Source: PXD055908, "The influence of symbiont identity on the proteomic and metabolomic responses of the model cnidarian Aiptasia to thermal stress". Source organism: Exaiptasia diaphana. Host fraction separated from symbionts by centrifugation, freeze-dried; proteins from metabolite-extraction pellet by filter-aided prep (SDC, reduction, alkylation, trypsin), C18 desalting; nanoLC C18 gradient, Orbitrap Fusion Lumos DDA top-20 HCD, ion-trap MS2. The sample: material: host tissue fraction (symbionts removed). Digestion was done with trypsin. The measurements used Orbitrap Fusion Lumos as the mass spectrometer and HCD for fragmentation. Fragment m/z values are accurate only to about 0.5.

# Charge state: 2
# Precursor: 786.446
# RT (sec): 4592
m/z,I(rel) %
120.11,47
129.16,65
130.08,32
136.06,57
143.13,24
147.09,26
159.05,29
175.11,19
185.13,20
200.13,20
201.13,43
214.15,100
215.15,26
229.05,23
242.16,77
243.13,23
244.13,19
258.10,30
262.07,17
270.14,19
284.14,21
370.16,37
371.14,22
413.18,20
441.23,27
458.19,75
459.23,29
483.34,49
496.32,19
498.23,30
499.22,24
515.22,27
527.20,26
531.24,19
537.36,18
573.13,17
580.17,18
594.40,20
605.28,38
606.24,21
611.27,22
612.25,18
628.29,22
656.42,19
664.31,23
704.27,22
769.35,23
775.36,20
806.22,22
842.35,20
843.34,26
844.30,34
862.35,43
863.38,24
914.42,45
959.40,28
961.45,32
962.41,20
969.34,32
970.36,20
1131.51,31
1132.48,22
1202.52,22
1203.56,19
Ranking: {"[+57.0215]-ALQAGLVSAVFPVDK": "80%"}
Neutral mass: 1570.877 Da
Fragment matches: 147.09 is y(1) +K | 262.07 is y(2) +D | 458.19 is y(4) +PV | 605.28 is y(5) +F | 704.27 is y(6) +V | 775.36 is y(7) +A | 862.35 is y(8) +S | 961.45 is y(9) +V | 1131.51 is y(11) +GL | 1202.52 is y(12) +A | 129.16 is b(1) +[+57.0215]-A | 242.16 is b(2) +L | 370.16 is b(3) +Q | 441.23 is b(4) +A | 498.23 is b(5) +G | 611.27 is b(6) +L | 214.15 is a(2) | 413.18 is a(4) | 120.11 is imm F | 459.23 is y(4)+i | 863.38 is y(8)+i | 962.41 is y(9)+i | 1132.48 is y(11)+i | 1203.56 is y(12)+i